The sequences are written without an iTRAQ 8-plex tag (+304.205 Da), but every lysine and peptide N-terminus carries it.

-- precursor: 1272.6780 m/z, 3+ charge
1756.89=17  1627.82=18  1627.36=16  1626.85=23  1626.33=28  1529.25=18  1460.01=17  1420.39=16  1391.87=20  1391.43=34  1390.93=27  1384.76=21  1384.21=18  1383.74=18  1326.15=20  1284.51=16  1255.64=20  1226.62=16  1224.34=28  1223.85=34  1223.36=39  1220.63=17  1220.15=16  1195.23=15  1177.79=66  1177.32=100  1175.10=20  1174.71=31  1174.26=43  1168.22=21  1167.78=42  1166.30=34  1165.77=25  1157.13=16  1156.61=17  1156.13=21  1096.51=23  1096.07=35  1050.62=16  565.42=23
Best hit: NYSPYYNTIDDLKDQIVDLTVGN(+0.98)NK
Match probability: 0.80
Measured neutral mass: 3815.012 Da
Marked peaks:
565.42	y2
1050.62	y7
1165.77	y8
1255.64	y17 2+
1156.13	b14 2+
1220.15	b15 2+
1326.15	b17 2+
1383.74	b18 2+
1626.33	b23 2+

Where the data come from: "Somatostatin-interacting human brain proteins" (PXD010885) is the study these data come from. The sample was prepared from Homo sapiens. The peptides result from digestion with trypsin. Instrument: Orbitrap Fusion ETD, CID. Fragment m/z values are accurate only to about 0.5.